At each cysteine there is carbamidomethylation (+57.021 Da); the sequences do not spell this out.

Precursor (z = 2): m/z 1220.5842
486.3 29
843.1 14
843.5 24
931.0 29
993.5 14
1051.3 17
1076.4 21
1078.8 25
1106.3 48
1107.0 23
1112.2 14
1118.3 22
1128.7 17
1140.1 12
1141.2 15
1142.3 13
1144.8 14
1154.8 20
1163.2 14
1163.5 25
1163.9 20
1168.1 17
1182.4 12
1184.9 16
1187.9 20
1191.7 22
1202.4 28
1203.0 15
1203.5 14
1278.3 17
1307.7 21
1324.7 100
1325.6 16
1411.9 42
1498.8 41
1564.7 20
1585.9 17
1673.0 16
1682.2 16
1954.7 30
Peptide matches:
#1 STDLYTSSSSSPQQQQQTPTIR: 90%
Modified residues: none
Precursor error: +1.0 ppm
Intensity explained: 39%
Bond coverage: 8 of 21
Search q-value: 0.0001
Neutral mass: 2439.154 Da
Peak labels: y4 = 486.3 | y7 = 843.5 | y11 = 1324.7 | y12 = 1411.9 | y13 = 1498.8 | y14 = 1585.9 | y15 = 1673.0 | y17++ = 931.0 | y11-NH3 = 1307.7 | y21-H2O++ = 1168.1 | y11 isotope = 1325.6

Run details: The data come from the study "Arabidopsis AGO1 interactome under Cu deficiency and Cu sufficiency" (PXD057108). The sample under study is from Arabidopsis thaliana. Experimental condition: strain: Col-0; material: seedlings; time: 12 days growth; extract: Strep-Tactin affinity purification of TST-AGO1 complexes. Protein cleavage by trypsin. Peptides were fragmented with CID and the spectra were recorded on Orbitrap Fusion. Fragment tolerance: 0.5 m/z.